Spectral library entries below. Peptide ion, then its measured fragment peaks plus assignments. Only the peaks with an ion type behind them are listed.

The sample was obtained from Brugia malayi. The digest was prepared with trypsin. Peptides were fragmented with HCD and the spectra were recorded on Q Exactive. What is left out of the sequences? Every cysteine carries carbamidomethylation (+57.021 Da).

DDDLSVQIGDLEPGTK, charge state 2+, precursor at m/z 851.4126
101.0708 | 7 <imm. Q>
127.0860 | 2 <internal PG-CO>
129.1017 | 16 <y1-H2O>
130.0856 | 7 <y1-NH3>
141.0648 | 2 <internal GT-H2O>
147.1120 | 11 <y1>
155.0806 | 13 <internal PG>
159.0755 | 7 <internal GT>
159.1119 | 6 <internal SV-CO>
169.0961 | 3 <internal SV-H2O>
171.1115 | 2 <internal IG>
183.1118 | 3 <internal LS-H2O>
187.1066 | 7 <internal SV>
201.1222 | 14 <internal LS>
203.0650 | 17 <a2>
214.1539 | 5 <internal QI-CO>
225.1221 | 4 <internal LE-H2O>
228.1330 | 6 <internal VQ>
229.1171 | 3 <internal DL>
230.1484 | 7 <y2-H2O>
231.0598 | 34 <b2>
238.1170 | 3 <internal PGT-H2O>
242.1484 | 2 <internal QI>
243.1321 | 4 <internal LE>
248.1589 | 13 <y2>
256.1277 | 13 <internal PGT>
284.1220 | 4 <internal EPG>
286.1374 | 6 <internal IGD>
287.1699 | 4 <y3-H2O>
298.1381 | 8 <internal DLS-H2O>
305.1800 | 12 <y3>
315.1651 | 5 <internal SVQ>
316.1482 | 4 <internal DLS>
328.0756 | 6 <b3-H2O>
344.1433 | 2 <internal DDL>
346.0860 | 53 <b3>
384.2219 | 12 <y4-H2O>
402.2324 | 100 <y4>
431.1745 | 6 <a4>
441.1599 | 2 <b4-H2O>
459.1699 | 7 <b4>
513.2642 | 7 <y5-H2O>
528.1911 | 10 <b5-H2O>
531.2729 | 7 <y5>
546.2013 | 8 <b5>
627.2577 | 9 <b6-H2O>
644.3572 | 8 <y6>
645.2673 | 2 <b6>
755.3138 | 3 <b7-H2O>
759.3828 | 3 <y7>
773.3261 | 3 <b7>
816.4050 | 32 <y8>
886.4113 | 6 <b8>
929.4883 | 16 <y9>
1039.5273 | 2 <y10-H2O>
1040.5223 | 7 <y10-NH3>
1057.5459 | 16 <y10>
1156.6167 | 8 <y11>
1243.6426 | 10 <y12>
Certainty: almost certain, 99%

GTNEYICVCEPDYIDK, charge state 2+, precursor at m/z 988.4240
102.0550 | 10 <imm. E>
129.1021 | 24 <y1-H2O>
130.0861 | 17 <y1-NH3>
131.0812 | 9 <a2>
133.0428 | 31 <imm. C(cam)>
136.0753 | 100 <imm. Y>
141.0655 | 31 <b2-H2O>
147.1123 | 28 <y1>
159.0760 | 13 <b2>
185.0915 | 21 <internal PD-CO>
198.0867 | 7 <internal TN-H2O>
213.0863 | 97 <internal PD>
216.0972 | 30 <internal TN>
226.0815 | 48 <internal NE-H2O>
232.1106 | 43 <internal CV-CO>
244.0921 | 61 <internal NE>
244.1286 | 11 <y2-H2O>
249.1589 | 28 <internal YI-CO>
251.1021 | 18 <internal DY-CO>
255.1077 | 19 <b3-H2O>
260.1055 | 26 <internal CV>
262.0853 | 13 <internal CE-CO>
262.1388 | 58 <y2>
265.1170 | 12 <internal EY-CO>
273.1185 | 17 <b3>
277.1532 | 11 <internal YI>
279.0962 | 9 <internal DY>
290.0795 | 34 <internal CE>
293.1122 | 8 <internal EY>
345.1390 | 8 <internal TNE>
374.1664 | 6 <a4>
375.2224 | 24 <y3>
376.1490 | 72 <internal PDY>
384.1499 | 17 <b4-H2O>
385.1326 | 14 <b4-NH3>
389.1447 | 16 <internal VCE>
392.1808 | 6 <internal DYI>
402.1606 | 29 <b4>
407.1547 | 31 <internal NEY>
420.1359 | 15 <internal CVC>
489.2330 | 9 <internal PDYI>
537.2273 | 11 <a5>
538.2854 | 29 <y4>
547.2130 | 16 <b5-H2O>
548.1938 | 12 <b5-NH3>
565.2238 | 28 <b5>
604.2596 | 12 <internal PDYID>
660.2968 | 16 <b6-H2O>
678.3066 | 19 <b6>
750.3643 | 83 <y6>
861.3963 | 10 <y7-H2O>
879.4062 | 16 <y7>
937.4067 | 10 <b8>
1039.4384 | 53 <y8>
1138.5084 | 27 <y9>
1298.5361 | 68 <y10>
1411.6198 | 26 <y11>
1574.6682 | 8 <y12>
1575.6843 | 14 <y12 isotope>
Certainty: almost certain, 99%

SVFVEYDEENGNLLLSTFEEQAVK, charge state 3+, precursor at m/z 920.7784
101.0708 | 11 <imm. Q>
102.0549 | 5 <imm. E>
120.0805 | 100 <imm. F>
129.1019 | 14 <y1-H2O>
130.0858 | 16 <y1-NH3>
136.0751 | 35 <imm. Y>
143.1173 | 6 <internal AV-CO>
147.1123 | 19 <y1>
159.1122 | 39 <y3^2+>
169.0964 | 13 <b2-H2O>
171.1118 | 5 <internal AV>
172.0710 | 6 <internal NG>
173.1278 | 5 <internal LS-CO>
183.1123 | 5 <internal LS-H2O>
187.1071 | 27 <b2>
200.1024 | 4 <internal QA>
200.1385 | 5 <internal NL-CO>
201.1224 | 8 <internal LS>
217.0815 | 6 <internal DE-CO>
219.1482 | 21 <internal VF-CO>
221.1280 | 6 <internal TF-CO>
227.0652 | 5 <internal DE-H2O>
228.1335 | 4 <internal NL>
229.1173 | 8 <internal VE>
231.1116 | 3 <internal TF-H2O>
240.0967 | 8 <internal EQ-H2O>
241.0807 | 8 <internal EE-H2O>
245.0758 | 9 <internal DE>
246.1802 | 8 <y2>
247.1432 | 12 <internal VF>
249.1227 | 8 <internal TF>
251.1014 | 5 <internal YD-CO>
258.1079 | 5 <internal EQ>
259.0917 | 6 <internal EE>
277.1177 | 10 <internal FE>
279.0966 | 5 <internal YD>
299.1706 | 6 <internal QAV>
311.1332 | 5 <internal EQA-H2O>
317.2169 | 8 <y3>
329.1439 | 3 <internal EQA>
334.1740 | 23 <b3>
376.1846 | 6 <internal FVE>
406.1602 | 5 <internal FEE>
428.2479 | 4 <y4-NH3>
433.2426 | 8 <b4>
445.2744 | 6 <y4>
544.2742 | 5 <b5-H2O>
562.2836 | 8 <b5>
574.3185 | 5 <y5>
703.3613 | 10 <y6>
850.4293 | 16 <y7>
951.4755 | 9 <y8>
1020.4885 | 4 <y9-H2O>
1038.5059 | 28 <y9>
1151.5914 | 15 <y10>
1264.6675 | 7 <y11>
Certainty: almost certain, 99%

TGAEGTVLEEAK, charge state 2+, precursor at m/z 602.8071
101.0709 | 10 <internal GA-CO>
102.0550 | 11 <imm. E>
129.0654 | 10 <internal GA>
129.1018 | 18 <y1-H2O>
130.0859 | 12 <y1-NH3>
131.0810 | 28 <a2>
141.0651 | 6 <b2-H2O>
147.1122 | 18 <y1>
159.0757 | 100 <b2>
169.0601 | 6 <internal EG-H2O>
173.0914 | 11 <internal AE-CO>
185.1642 | 3 <internal VL-CO>
187.0707 | 4 <internal EG>
200.1391 | 5 <y2-H2O>
201.0862 | 17 <internal AE>
201.1226 | 8 <y2-NH3>
212.1020 | 8 <b3-H2O>
213.1586 | 4 <internal VL>
215.1382 | 8 <internal LE-CO>
218.1490 | 22 <y2>
230.1125 | 28 <b3>
231.0965 | 3 <internal EE-CO>
240.1331 | 13 <internal GTV-H2O>
241.0810 | 4 <internal EE-H2O>
243.1328 | 12 <internal LE>
258.1074 | 7 <internal GAE>
258.1437 | 3 <internal GTV>
259.0916 | 5 <internal EE>
270.1073 | 8 <internal EGT-H2O>
288.1173 | 4 <internal EGT>
312.1176 | 3 <internal EEA-H2O>
329.1804 | 16 <y3-H2O>
330.1274 | 2 <internal EEA>
331.1591 | 5 <a4>
341.1438 | 5 <b4-H2O>
347.1909 | 10 <y3>
359.1546 | 13 <b4>
371.2280 | 2 <internal GTVL>
372.1746 | 5 <internal LEE>
398.1658 | 2 <b5-H2O>
443.2115 | 3 <internal LEEA>
458.2224 | 7 <y4-H2O>
476.2332 | 14 <y4>
499.2117 | 3 <b6-H2O>
514.7638 | 4 <y10-H2O^2+>
523.7697 | 2 <y10^2+>
543.2748 | 2 <y11-H2O^2+>
589.3163 | 22 <y5>
593.7984 | 13 <p-H2O^2+>
598.2792 | 3 <b7-H2O>
688.3845 | 14 <y6>
789.4314 | 9 <y7>
828.4420 | 5 <y8-H2O>
846.4530 | 45 <y8>
957.4856 | 6 <y9-H2O>
975.4952 | 19 <y9>
1046.5320 | 9 <y10>
1103.5558 | 4 <y11>
Certainty: almost certain, 99%

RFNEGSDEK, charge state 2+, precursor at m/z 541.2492
101.1074 | 3 <imm. K>
102.0551 | 21 <imm. E>
112.0870 | 17 <imm. R-NH3>
120.0808 | 11 <imm. F>
129.1021 | 72 <y1-H2O>
130.0861 | 50 <y1-NH3>
147.1125 | 37 <y1>
216.0976 | 3 <internal NE-CO>
217.0816 | 2 <internal DE-CO>
244.0923 | 4 <internal NE>
245.0760 | 3 <internal DE>
258.1443 | 58 <y2-H2O>
259.1278 | 2 <y2-NH3>
262.1175 | 2 <internal FN>
274.1352 | 2 <b4^2+>
276.1547 | 30 <y2>
276.1808 | 4 <a2>
287.1497 | 10 <b2-NH3>
304.1763 | 5 <b2>
390.2238 | 3 <a3>
391.1808 | 3 <y3>
401.1926 | 7 <b3-NH3>
418.2186 | 12 <b3>
478.2141 | 2 <y4>
519.2658 | 9 <a4>
530.2343 | 7 <b4-NH3>
532.2421 | 6 <p-H2O^2+>
532.7385 | 8 <p-NH3^2+>
535.2344 | 4 <y5>
547.2610 | 15 <b4>
576.2885 | 2 <a5>
587.2572 | 3 <b5-NH3>
604.2839 | 8 <b5>
663.3199 | 7 <a6>
673.3049 | 4 <b6-H2O>
674.2891 | 3 <b6-NH3>
691.3139 | 8 <b6>
788.3306 | 5 <b7-H2O>
789.3149 | 13 <b7-NH3>
806.3407 | 100 <b7>
907.3901 | 6 <a8>
918.3553 | 2 <b8-NH3>
935.3837 | 18 <b8>
Certainty: almost certain, 99%

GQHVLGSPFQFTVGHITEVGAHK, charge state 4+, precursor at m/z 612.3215
101.0710 | 8 <imm. Q>
102.0549 | 7 <imm. E>
110.0711 | 100 <imm. H>
120.0804 | 61 <imm. F>
129.1018 | 14 <y1-H2O>
130.0858 | 9 <y1-NH3>
147.1120 | 10 <y1>
157.0963 | 3 <internal VG>
167.0809 | 3 <internal SP-H2O>
167.0920 | 8 <internal GH-CO>
173.1276 | 14 <internal TV-CO>
183.1123 | 3 <internal TV-H2O>
185.0913 | 3 <internal SP>
195.0866 | 11 <internal GH>
197.1273 | 5 <internal IT-H2O>
201.1223 | 8 <internal TV>
209.1389 | 5 <internal HV-CO>
215.1380 | 5 <internal IT>
217.1326 | 10 <internal PF-CO>
223.1544 | 4 <internal HI-CO>
229.1169 | 4 <internal EV>
237.1334 | 4 <internal HV>
245.1273 | 3 <internal PF>
251.1487 | 4 <internal HI>
258.1438 | 3 <internal LGS>
266.1600 | 7 <y2-H2O>
276.1329 | 3 <internal FQ>
284.1707 | 5 <y2>
294.1551 | 4 <internal VGH>
305.1340 | 6 <b3-H2O>
308.1703 | 4 <internal GHI>
323.1453 | 13 <b3>
373.1848 | 6 <internal PFQ>
379.6984 | 5 <b8-H2O^2+>
388.7043 | 9 <b8^2+>
394.2179 | 5 <y4-H2O>
412.2273 | 6 <y4>
422.2125 | 12 <b4>
511.2961 | 5 <y5>
526.2671 | 3 <b10^2+>
535.2953 | 5 <b5>
574.3127 | 4 <y11^2+>
589.9755 | 8 <y16^3+>
592.3146 | 3 <b6>
624.8343 | 11 <y12^2+>
661.3386 | 8 <b7-H2O>
679.3495 | 14 <b7>
689.3624 | 3 <y13-H2O^2+>
698.3682 | 17 <y13^2+>
741.3848 | 10 <y7>
753.8886 | 8 <y14-NH3^2+>
762.3976 | 9 <y14^2+>
854.4688 | 4 <y8>
1048.5432 | 3 <y10>
Certainty: almost certain, 99%